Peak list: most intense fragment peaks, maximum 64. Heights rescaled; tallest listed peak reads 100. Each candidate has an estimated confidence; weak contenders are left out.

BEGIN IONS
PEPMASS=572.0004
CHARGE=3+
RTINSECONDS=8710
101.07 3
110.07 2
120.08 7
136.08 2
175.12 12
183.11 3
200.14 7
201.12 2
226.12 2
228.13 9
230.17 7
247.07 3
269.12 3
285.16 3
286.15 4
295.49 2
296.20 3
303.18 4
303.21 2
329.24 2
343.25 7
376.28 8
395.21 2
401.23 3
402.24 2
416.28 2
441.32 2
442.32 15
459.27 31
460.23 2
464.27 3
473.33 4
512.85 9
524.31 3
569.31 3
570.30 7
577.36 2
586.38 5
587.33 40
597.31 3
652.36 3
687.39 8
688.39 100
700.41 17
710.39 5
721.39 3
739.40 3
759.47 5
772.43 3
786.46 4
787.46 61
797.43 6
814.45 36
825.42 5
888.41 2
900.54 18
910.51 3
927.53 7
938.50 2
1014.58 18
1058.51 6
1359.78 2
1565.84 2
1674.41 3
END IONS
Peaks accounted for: 101.07: Imm-Q; 175.12: y1; 200.14: LN-CO internal; 228.13: LN internal; 230.17: intact tag; 247.07: MD internal; 286.15: y2-NH3; 303.18: y2; 343.25: b1; 402.24: y3; 442.32: b2; 459.27: y4; 464.27: y8 2+; 570.30: y5-NH3; 587.33: y5; 688.39: b4; 700.41: y6; 759.47: a5; 787.46: b5; 797.43: y7-NH3; 814.45: y7; 900.54: b6; 910.51: y8-NH3; 927.53: y8; 1014.58: b7
Sequence: [TMT6plex]-LVMDVLNIQGVQR [firm]
Modifications: a TMT 6/10/11-plex tag on the N-terminus | Molecular formula: C72[13C]4H133N20[15N]O21S | Monoisotopic mass: 1712.9810 Da | Precursor error: -1.0 ppm | Cleavages seen: 11 of 12 | From protein: AAA+ ATPase domain-containing protein (DYNC1H1, A0ABI7XU61) | Location: 1587-1599 | Species: Felis catus | Neutral mass: 1712.979 Da | Peptide ends: one end was not made by the enzyme

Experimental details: Origin (species): Felis catus. The sample: material: kidney medulla. The protein sample was treated with trypsin for digestion. Tandem mass spectra were obtained on Orbitrap Fusion Lumos.